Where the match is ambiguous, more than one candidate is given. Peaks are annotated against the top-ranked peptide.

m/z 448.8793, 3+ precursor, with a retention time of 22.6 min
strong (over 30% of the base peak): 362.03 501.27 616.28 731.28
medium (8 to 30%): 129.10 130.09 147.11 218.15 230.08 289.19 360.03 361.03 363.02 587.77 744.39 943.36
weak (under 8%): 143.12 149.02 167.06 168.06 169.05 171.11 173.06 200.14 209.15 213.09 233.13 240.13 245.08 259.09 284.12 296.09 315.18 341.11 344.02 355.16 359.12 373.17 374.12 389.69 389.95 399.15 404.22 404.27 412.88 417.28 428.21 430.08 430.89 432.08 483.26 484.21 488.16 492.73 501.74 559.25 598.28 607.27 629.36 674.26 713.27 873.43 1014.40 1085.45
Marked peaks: y1 +K = 147.11; y2 +A = 218.15; y3 +A = 289.19; y4 +D = 404.22; y5 +P = 501.27; y7 +KD = 744.39; y8 +E = 873.43; y9^2 +E = 501.74; y10^2 +D = 559.25; y10^3 = 373.17; y11^2 +G = 587.77; y12^2 +G = 616.28; b2 +LG = 171.11; y1-H2O = 129.10; y1-NH3 = 130.09; y5-H2O = 483.26; y6-H2O = 598.28; y8-H2O^2 = 428.21; y9-H2O^2 = 492.73; y12-H2O^2 = 607.27; a2 = 143.12; a3 = 200.14; int(GD) = 173.06; int(DP) = 213.09; int(GGD) = 230.08; int(DE) = 245.08; int(EE) = 259.09; int(PDA) = 284.12; int(PDAA) = 355.16; int(GGDE) = 359.12; int(DEE) = 374.12; int(DPDA) = 399.15
Suggested sequence: LGGDEEKDPDAAK (prob. 0.98)
Chemical formula: C55H89N15O24 | Monoisotopic mass: 1343.6205 Da | Mass error: -3.3 ppm | Matched intensity: 60% | Backbone bonds with an ion: 11 of 12 | Taxon: Homo sapiens | Measured neutral mass: 1343.616 Da | Stretches of unproven order: K7-D8

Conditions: Species: Homo sapiens. Fragmentation used: HCD.